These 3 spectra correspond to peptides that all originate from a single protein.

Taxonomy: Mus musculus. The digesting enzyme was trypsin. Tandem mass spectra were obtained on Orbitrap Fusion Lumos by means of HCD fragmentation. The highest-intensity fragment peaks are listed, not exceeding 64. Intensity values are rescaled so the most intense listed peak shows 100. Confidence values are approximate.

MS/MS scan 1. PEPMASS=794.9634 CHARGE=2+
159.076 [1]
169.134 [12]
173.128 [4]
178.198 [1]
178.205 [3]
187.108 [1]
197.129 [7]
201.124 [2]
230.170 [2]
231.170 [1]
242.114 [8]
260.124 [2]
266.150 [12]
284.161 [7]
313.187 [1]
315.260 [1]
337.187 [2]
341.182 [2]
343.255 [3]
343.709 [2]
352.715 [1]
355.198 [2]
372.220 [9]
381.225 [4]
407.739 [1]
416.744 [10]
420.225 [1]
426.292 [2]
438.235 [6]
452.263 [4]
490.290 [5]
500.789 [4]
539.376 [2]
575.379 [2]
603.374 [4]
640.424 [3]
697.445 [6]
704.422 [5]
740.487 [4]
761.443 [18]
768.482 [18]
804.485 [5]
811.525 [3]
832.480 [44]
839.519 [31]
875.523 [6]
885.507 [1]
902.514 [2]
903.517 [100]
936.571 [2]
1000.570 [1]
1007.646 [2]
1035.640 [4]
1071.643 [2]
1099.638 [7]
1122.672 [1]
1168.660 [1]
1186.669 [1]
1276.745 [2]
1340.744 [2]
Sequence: [TMT6plex]-LM[Oxidation]ITGAAPVSATVL (99%)
What each peak is: 159.076 [internal-TG], 169.134 [internal-PV-CO], 173.128 [internal-TV-CO], 187.108 [internal-VS], 197.129 [internal-PV], 201.124 [internal-TV], 230.170 [cleaved tag], 231.170 [y_2], 242.114 [internal-SAT-H2O], 260.124 [internal-SAT], 266.150 [internal-PVS-H2O], 284.161 [internal-PVS], 315.260 [a_1], 343.255 [b_1], 355.198 [internal-APVS], 426.292 [b_2-CH4SO], 490.290 [b_2], 539.376 [b_3-CH4SO], 575.379 [a_3], 603.374 [b_3], 640.424 [b_4-CH4SO], 697.445 [b_5-CH4SO], 704.422 [b_4], 761.443 [b_5], 768.482 [b_6-CH4SO], 804.485 [a_6], 832.480 [b_6], 839.519 [b_7-CH4SO], 875.523 [a_7], 885.507 [y_10], 903.517 [b_7], 936.571 [b_8-CH4SO], 1000.570 [b_8], 1035.640 [b_9-CH4SO], 1071.643 [a_9], 1099.638 [b_9], 1122.672 [b_10-CH4SO], 1168.660 [b_10-H2O], 1186.669 [b_10], 1340.744 [b_12-H2O]

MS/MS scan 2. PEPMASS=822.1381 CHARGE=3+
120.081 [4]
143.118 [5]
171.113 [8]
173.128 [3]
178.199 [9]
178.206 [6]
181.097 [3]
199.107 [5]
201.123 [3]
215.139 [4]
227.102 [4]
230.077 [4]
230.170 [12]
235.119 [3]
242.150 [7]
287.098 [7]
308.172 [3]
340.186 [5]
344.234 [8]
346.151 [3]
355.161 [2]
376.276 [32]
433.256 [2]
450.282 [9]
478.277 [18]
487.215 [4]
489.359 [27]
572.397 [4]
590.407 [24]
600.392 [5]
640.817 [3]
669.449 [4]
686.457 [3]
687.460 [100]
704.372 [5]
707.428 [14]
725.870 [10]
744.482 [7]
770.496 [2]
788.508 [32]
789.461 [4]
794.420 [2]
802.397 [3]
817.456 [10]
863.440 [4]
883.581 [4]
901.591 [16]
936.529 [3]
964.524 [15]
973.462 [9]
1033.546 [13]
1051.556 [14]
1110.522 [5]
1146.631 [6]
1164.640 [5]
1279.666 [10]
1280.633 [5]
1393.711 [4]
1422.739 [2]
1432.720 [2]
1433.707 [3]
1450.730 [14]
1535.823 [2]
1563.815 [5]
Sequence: GIAVHPELFSIDNGLLTPTLK[TMT6plex] (99%)
What each peak is: 120.081 [Imm-F], 143.118 [a_2], 171.113 [b_2], 173.128 [internal-SI-CO], 181.097 [internal-TP-H2O], 199.107 [internal-TP], 201.123 [internal-SI], 215.139 [internal-LT], 227.102 [internal-PE], 230.077 [internal-DN], 230.170 [cleaved tag], 235.119 [internal-HP], 242.150 [b_3], 287.098 [internal-DNG], 308.172 [internal-AVH], 340.186 [internal-PEL], 344.234 [y_4^2+], 376.276 [y_1], 450.282 [a_5], 478.277 [b_5], 489.359 [y_2], 572.397 [y_3-H2O], 590.407 [y_3], 669.449 [y_4-H2O], 687.460 [y_4], 704.372 [b_7], 707.428 [y_11^2+], 725.870 [b_14^2+], 770.496 [y_5-H2O], 788.508 [y_5], 789.461 [a_8], 817.456 [b_8], 883.581 [y_6-H2O], 901.591 [y_6], 936.529 [y_15-H2O^2+], 964.524 [b_9], 1033.546 [b_10-H2O], 1051.556 [b_10], 1146.631 [b_11-H2O], 1164.640 [b_11], 1279.666 [b_12], 1393.711 [b_13], 1422.739 [a_14], 1432.720 [b_14-H2O], 1433.707 [b_14-NH3], 1450.730 [b_14], 1535.823 [a_15], 1563.815 [b_15]

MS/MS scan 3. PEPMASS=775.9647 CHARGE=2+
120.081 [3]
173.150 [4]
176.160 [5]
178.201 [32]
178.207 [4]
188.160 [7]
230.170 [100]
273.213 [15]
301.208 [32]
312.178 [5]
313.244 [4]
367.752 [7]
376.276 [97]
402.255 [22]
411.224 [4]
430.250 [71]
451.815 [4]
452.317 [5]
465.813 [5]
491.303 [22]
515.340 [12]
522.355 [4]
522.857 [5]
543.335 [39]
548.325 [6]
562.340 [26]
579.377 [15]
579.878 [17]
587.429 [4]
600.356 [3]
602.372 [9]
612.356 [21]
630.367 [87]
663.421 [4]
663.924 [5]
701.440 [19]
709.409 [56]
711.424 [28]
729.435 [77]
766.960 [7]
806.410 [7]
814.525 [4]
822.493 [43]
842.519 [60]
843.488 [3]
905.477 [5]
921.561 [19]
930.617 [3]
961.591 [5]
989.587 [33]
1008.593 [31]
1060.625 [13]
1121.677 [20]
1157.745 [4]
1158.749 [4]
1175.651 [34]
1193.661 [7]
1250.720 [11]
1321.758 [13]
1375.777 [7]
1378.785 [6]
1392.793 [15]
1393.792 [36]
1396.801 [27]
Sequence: [TMT6plex]-AELSVIFADK[TMT6plex] (99%)
What each peak is: 120.081 [Imm-F], 230.170 [cleaved tag], 273.213 [a_1], 301.208 [b_1], 376.276 [y_1], 402.255 [a_2], 430.250 [b_2], 491.303 [y_2], 515.340 [a_3], 543.335 [b_3], 562.340 [y_3], 602.372 [a_4], 612.356 [b_4-H2O], 630.367 [b_4], 701.440 [a_5], 709.409 [y_4], 711.424 [b_5-H2O], 729.435 [b_5], 766.960 [precursor-H2O^2+], 814.525 [a_6], 822.493 [y_5], 842.519 [b_6], 921.561 [y_6], 961.591 [a_7], 989.587 [b_7], 1008.593 [y_7], 1060.625 [b_8], 1121.677 [y_8], 1175.651 [b_9], 1250.720 [y_9]

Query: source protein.
Long-chain-fatty-acid--CoA ligase 1 (Acsl1, P41216).

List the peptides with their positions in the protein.
AELSVIFADK (194-203), LMITGAAPVSATVL (431-444), GIAVHPELFSIDNGLLTPTLK (656-676).

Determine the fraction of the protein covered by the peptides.
Coverage = 45/699 residues = 6%.